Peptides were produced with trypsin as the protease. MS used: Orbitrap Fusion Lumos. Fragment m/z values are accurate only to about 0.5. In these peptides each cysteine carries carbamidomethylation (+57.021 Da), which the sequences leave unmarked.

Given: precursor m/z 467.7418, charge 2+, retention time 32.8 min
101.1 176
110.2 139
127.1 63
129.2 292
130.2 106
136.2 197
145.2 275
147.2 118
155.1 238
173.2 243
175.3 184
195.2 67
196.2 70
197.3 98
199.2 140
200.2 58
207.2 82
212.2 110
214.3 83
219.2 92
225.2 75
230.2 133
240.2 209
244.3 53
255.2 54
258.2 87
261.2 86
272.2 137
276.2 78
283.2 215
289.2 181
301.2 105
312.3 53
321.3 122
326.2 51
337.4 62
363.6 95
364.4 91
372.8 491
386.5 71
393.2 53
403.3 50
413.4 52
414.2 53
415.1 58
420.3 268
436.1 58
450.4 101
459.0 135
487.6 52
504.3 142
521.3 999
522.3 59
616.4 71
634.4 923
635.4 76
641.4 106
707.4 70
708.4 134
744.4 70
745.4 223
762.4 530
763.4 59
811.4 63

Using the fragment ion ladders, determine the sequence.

Precursor record: m/z 467.7418 | charge 2+ | neutral mass 933.469 Da.

Beginning at water plus a proton (19.018), read the y ions from the C-terminus:
y1 175.3: +156.3 = R
y2 289.2: +113.9 = N
y3 420.3: +131.1 = M
y4 521.3: +101.0 = T
y5 634.4: +113.1 = L/I
y6 762.4: +128.0 = K/Q
From the last y ion up to MH+: 172.1 = a mass that would fit A + T, or D + G

Reading the b ions from the N-terminus, with a proton (1.007) as the start:
b2 173.2: +172.2 = a mass that would fit A + T, or D + G
b3 301.2: +128.0 = K/Q
b4 414.2: +113.0 = L/I

So far the sequence reads <gap 172.2>(K/Q)LTMNR, with masses in place of the unread parts. I and L are not distinguished.

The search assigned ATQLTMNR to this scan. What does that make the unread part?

172.2: AT, 172.085 by calculation
The whole peptide comes to 933.470 Da, against 933.469 measured.

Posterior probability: 99%
Matched peaks: y4 (521.3), y5 (634.4), y6 (762.4), y6-H2O 2+ (372.8), a2 (145.2), y3 (420.3), b2 (173.2), b2-H2O (155.1), y6-NH3 (745.4), b3-H2O (283.2), y1 (175.3), y2 (289.2), y2-NH3 (272.2), prec-H2O 2+ (459.0), b3 (301.2), y4 2+ (261.2), y5 13C (635.4), y5-H2O (616.4), y6-H2O (744.4), y4 13C (522.3), y6 13C (763.4), b4 (414.2), y3-NH3 (403.3)